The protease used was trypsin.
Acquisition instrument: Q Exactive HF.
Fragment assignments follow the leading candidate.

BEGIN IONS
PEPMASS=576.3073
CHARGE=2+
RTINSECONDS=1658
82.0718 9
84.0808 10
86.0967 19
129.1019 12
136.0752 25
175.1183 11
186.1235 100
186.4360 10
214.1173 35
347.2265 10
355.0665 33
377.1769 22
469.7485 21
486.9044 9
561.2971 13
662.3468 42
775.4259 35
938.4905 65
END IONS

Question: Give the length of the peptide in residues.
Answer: Its length is 9 residues.

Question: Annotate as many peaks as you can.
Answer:
a2	186.12
y7	938.49
y5	662.35
y6	775.43
b2	214.12
imm(Y)	136.08
b3	377.18
y7^2	469.75
imm(L/I)	86.10
y4	561.30
y1	175.12
imm(K-17)	84.08

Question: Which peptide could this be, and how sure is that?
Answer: NVYLTEKER - 99%

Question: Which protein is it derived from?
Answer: Pantothenate synthetase (panC, A0ABM5LXR5), residues 188 to 196.

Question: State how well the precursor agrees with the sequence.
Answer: That is an error of +1.6 ppm, since the calculated m/z is 576.3064.